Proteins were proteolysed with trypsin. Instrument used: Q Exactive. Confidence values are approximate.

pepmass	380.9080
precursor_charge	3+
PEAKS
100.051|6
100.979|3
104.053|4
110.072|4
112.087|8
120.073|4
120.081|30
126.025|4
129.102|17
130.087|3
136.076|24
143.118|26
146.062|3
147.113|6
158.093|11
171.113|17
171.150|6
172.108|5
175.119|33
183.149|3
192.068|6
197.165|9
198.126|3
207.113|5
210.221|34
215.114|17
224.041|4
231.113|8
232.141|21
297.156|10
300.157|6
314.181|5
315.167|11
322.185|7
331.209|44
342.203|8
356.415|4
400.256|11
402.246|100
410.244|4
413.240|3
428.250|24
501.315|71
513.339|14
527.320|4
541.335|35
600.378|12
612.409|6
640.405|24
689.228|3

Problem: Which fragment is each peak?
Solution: imm. R-NH3 = 112.09; internal-VA-CO = 143.12; y1-NH3 = 158.09; internal-VA = 171.11; y1 = 175.12; y2-NH3 = 215.11; y2 = 232.14; b3-H2O = 297.16; internal-ADI = 300.16; y3-NH3 = 314.18; b3 = 315.17; y3 = 331.21; internal-DIL = 342.20; a4 = 400.26; y4 = 402.25; b4-H2O = 410.24; internal-ADIL = 413.24; b4 = 428.25; y5 = 501.32; a5 = 513.34; b5 = 541.34; y6 = 600.38; a6 = 612.41; b6 = 640.41

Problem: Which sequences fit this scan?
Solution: KADILVVAVGR 99%

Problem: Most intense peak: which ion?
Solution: The signal at m/z 402.246 corresponds to y4, namely the last 4 residues (AVGR), charge 1+.

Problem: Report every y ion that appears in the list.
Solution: y1, y2, y3, y4, y5 and y6.